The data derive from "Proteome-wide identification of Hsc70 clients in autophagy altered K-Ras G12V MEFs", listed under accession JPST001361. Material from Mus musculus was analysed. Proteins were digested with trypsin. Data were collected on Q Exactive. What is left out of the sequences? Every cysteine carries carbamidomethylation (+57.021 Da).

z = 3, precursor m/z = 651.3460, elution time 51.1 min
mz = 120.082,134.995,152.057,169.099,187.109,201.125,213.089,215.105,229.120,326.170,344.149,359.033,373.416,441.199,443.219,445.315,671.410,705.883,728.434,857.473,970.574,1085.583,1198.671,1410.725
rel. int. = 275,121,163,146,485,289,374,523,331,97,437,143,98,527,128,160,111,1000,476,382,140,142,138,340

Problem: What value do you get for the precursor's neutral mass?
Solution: Taking the proton mass 1.00728 off the m/z and then multiplying by 3 gives 1951.016 Da.

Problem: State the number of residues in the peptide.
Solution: It has 18 residues.

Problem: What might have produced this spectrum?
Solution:
1) VDIDVPDLDIEGPEGKLK	confident

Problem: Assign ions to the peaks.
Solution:
445.32 → y4
671.41 → y6 +PE
728.43 → y7 +G
857.47 → y8 +E
970.57 → y9 +I
1085.58 → y10 +D
1198.67 → y11 +L
1410.73 → y13 +PD
705.88 → y13 2+
215.11 → b2 +VD
443.22 → b4 +ID
187.11 → a2
201.13 → int DI-CO
213.09 → int PD
229.12 → int DI
326.17 → int PDL
344.15 → int DID
441.20 → int PDLD

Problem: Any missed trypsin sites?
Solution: Yes; the enzyme missed 1, after K16.

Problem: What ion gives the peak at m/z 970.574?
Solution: m/z 970.574 represents y9, namely the last 9 residues (IEGPEGKLK), charge 1+.

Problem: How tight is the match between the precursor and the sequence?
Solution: +0.6 ppm, based on a calculated m/z of 651.3456.

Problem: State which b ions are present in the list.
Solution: b2 and b4.